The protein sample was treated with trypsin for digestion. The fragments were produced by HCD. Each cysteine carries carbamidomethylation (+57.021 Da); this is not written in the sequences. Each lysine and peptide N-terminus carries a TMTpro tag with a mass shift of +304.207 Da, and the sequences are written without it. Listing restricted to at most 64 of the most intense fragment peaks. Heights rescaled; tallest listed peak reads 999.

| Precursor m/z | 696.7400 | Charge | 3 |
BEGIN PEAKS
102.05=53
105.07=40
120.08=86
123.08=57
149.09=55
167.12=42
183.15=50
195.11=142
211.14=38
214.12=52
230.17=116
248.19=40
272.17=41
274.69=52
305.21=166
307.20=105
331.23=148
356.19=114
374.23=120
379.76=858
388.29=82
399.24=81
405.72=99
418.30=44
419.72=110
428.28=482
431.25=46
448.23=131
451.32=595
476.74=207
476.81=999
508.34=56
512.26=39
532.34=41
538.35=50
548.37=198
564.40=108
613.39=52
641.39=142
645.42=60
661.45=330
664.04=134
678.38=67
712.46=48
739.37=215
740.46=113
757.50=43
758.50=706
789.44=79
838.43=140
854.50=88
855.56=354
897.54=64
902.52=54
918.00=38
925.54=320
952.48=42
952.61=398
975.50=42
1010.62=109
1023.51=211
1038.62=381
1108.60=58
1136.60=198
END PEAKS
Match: S[Phospho]GPIVGGALPPPPIK
Est. probability: 0.98
Theoretical neutral mass: 2087.2041 Da
Mass error: -2.8 ppm
Share of listed intensity explained: 73%
Order taken from the database: S1-I4
Assignments: 167.12 internal PP-CO, 183.15 internal PI-CO, 195.11 internal PP, 211.14 internal PI, 214.12 internal VGG, 305.21 cleaved tag, 331.23 y3++, 379.76 y4++, 428.28 y5++, 431.25 b2-H3PO4, 451.32 y1, 476.81 y6++, 564.40 y2, 641.39 b4-H3PO4, 661.45 y3, 739.37 b4, 740.46 b5-H3PO4, 758.50 y4, 838.43 b5, 854.50 b7-H3PO4, 855.56 y5, 925.54 b8-H3PO4, 952.48 b7, 952.61 y6, 1023.51 b8, 1038.62 b9-H3PO4, 1108.60 a9, 1136.60 b9